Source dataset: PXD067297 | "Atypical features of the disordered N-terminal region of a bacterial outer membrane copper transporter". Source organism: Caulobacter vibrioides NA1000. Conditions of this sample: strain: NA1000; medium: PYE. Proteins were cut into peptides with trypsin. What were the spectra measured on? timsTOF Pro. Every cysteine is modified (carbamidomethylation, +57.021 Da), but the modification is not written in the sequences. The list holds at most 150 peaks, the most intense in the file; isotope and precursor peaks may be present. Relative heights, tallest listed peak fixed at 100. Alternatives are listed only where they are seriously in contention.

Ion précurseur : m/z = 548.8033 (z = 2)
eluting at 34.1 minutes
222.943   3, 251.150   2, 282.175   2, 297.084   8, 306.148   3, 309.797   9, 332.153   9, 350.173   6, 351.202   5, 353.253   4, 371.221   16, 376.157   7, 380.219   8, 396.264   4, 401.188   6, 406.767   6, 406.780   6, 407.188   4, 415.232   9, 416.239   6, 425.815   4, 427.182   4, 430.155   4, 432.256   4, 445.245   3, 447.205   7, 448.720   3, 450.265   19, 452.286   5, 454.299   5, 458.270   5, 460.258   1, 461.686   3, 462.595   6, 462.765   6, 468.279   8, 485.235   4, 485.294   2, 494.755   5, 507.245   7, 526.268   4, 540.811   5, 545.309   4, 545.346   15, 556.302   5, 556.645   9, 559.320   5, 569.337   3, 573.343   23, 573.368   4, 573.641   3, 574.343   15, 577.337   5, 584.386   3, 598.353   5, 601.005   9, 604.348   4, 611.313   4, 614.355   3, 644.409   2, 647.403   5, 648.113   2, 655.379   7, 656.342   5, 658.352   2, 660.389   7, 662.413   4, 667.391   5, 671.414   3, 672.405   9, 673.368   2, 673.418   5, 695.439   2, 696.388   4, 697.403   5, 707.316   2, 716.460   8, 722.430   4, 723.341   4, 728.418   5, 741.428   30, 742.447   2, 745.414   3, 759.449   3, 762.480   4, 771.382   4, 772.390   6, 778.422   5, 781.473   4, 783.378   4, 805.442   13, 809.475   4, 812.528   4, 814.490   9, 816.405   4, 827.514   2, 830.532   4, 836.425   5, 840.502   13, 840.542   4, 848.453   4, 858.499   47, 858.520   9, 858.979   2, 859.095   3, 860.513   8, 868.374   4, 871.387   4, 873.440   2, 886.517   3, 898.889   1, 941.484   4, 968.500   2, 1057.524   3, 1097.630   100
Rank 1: KYPAIVSVYG
Confidence: 0.98
Modifications: none; Formula: C53H81N11O14; Calculated monoisotopic mass: 1095.5964 Da; Precursor mass error: -4.0 ppm; Intensity explained: 30%; Protein match: Xaa-pro dipeptidyl-peptidase (CCNA_02237, A0A0H3CBJ5); Order not shown by the fragments: P3-A4, Y9-G10
Fragment annotation:
805.442 → y8
968.500 → y9
460.258 → b4
573.343 → b5
672.405 → b6
759.449 → b7
380.219 → b7++
858.499 → b8
407.188 → y4-H2O
556.302 → b5-NH3
655.379 → b6-NH3
741.428 → b7-H2O
371.221 → b7-H2O++
840.502 → b8-H2O
432.256 → a4
545.346 → a5
644.409 → a6
445.245 → internal YPAI
468.279 → internal PAIVS
574.343 → b5 M+1